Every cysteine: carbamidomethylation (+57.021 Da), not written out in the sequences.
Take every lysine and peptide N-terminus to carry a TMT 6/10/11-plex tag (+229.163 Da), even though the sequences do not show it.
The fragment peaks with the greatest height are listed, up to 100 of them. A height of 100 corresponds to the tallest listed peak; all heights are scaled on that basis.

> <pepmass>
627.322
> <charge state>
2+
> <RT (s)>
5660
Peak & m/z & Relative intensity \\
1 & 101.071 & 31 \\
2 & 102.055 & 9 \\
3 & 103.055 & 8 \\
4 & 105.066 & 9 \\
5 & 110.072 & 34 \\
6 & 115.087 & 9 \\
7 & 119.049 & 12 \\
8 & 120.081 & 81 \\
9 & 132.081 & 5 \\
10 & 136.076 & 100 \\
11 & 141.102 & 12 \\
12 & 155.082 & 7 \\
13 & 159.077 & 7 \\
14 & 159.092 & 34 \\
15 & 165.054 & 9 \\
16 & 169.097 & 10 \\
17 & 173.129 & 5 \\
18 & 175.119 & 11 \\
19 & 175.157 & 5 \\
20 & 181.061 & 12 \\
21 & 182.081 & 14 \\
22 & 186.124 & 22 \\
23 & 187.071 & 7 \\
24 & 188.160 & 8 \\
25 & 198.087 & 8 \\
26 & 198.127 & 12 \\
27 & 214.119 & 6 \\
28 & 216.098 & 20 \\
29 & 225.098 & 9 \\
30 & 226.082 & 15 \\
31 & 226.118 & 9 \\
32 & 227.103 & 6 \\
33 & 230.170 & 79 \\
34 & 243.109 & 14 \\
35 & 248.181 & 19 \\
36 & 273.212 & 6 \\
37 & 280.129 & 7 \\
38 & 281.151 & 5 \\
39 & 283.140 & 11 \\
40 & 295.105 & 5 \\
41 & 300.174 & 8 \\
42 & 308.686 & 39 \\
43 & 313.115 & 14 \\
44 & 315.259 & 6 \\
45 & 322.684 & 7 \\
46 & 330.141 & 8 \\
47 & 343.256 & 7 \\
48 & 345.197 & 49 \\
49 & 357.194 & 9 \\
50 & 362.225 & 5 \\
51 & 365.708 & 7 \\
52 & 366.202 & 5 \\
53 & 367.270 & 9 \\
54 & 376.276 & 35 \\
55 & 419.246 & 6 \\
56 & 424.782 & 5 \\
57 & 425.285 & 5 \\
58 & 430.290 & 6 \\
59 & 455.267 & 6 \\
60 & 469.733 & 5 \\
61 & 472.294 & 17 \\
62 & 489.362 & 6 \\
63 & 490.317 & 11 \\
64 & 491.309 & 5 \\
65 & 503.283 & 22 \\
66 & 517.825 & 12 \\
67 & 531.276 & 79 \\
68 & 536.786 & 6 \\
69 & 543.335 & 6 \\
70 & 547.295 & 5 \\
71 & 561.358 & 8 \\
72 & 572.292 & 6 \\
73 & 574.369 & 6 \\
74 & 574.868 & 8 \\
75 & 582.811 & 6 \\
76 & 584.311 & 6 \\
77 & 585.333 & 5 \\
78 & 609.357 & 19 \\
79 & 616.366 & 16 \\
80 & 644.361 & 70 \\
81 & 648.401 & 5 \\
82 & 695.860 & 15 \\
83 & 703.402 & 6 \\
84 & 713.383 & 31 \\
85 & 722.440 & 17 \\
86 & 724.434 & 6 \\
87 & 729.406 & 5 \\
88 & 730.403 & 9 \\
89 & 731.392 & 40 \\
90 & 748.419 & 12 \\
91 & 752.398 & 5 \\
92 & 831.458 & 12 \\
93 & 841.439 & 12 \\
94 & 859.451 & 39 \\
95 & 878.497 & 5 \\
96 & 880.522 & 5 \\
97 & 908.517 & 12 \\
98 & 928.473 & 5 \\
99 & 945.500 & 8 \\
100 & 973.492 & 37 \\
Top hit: DWLSQNVY
How sure: 99%
Matched intensity: 45% | Backbone bonds with an ion: 7 of 7 | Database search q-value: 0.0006 | Measured neutral mass: 1252.629 Da
Labelled peaks:
m/z 101.071: Imm-Q
m/z 136.076: Imm-Y
m/z 159.092: Imm-W
m/z 182.081: y1
m/z 230.170: intact tag
m/z 281.151: y2
m/z 330.141: internal SQN
m/z 345.197: b1
m/z 503.283: a2
m/z 531.276: b2
m/z 616.366: a3
m/z 644.361: b3
m/z 703.402: a4
m/z 713.383: b4-H2O
m/z 731.392: b4
m/z 831.458: a5
m/z 841.439: b5-H2O
m/z 859.451: b5
m/z 945.500: a6
m/z 973.492: b6

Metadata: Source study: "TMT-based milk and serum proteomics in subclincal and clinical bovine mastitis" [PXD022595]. Species of origin: Bos taurus. Naturally occurring bovine mastitis was studied by quantifying milk and serum proteome changes in healthy cows, cows with subclinical mastitis and cows with clinical mastitis. Samples from individual cows were TMT sixplex labelled together with a pooled internal standard and analysed by shotgun LC-MS/MS; these runs are the serum sets. Conditions of this sample: material: serum. Enzymatic digestion was performed using trypsin. Acquisition instrument: Q Exactive.